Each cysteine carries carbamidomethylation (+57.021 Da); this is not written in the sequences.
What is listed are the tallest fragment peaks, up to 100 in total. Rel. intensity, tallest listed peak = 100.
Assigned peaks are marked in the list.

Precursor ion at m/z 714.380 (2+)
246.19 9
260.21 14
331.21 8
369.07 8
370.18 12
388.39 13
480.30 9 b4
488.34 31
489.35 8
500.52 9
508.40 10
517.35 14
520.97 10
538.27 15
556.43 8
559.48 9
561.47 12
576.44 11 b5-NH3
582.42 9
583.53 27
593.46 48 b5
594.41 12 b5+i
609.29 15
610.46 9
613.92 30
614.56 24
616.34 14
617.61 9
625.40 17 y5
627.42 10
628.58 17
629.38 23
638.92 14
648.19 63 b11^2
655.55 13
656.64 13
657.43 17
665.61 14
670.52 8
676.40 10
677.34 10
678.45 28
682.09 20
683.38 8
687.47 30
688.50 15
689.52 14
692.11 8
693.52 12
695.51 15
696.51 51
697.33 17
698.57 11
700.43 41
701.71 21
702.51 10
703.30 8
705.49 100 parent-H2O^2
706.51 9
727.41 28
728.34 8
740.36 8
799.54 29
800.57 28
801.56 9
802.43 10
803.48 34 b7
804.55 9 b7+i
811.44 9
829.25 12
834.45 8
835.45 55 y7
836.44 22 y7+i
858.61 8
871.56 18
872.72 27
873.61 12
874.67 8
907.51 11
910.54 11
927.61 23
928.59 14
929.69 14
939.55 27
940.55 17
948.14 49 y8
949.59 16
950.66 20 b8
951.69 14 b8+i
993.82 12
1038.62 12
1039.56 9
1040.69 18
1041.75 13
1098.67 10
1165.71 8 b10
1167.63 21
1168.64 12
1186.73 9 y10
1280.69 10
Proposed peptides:
* LKTHLPIFSQED: 95%
Modifications: none
Formula: C65H102N16O20
Theoretical neutral mass: 1426.7456 Da
Explained intensity: 27%
Cleavages seen: 7 of 11
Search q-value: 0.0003
Protein: Ectonucleotide pyrophosphatase/phosphodiesterase family member 1 (Enpp1, Q924C3)
Protein positions: 895-906
Neutral mass: 1426.745 Da
Order not fixed by the main ion series: L1-K2, T3-H4, P6-I7, S9-Q10

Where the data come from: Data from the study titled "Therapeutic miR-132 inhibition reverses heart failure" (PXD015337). Taxon: Rattus norvegicus. Membrane protein extraction (Mem-PER kit), urea/thiourea denaturation, DTT/iodoacetamide, acetone precipitation, trypsin digestion, C18 cleanup; nanoLC 2 h gradient, Orbitrap Fusion Lumos, CID MS2 in ion trap; each sample injected twice. The peptides come from proteins digested with trypsin. The mass spectrometer was Orbitrap Fusion Lumos. Fragment tolerance: 0.5 m/z.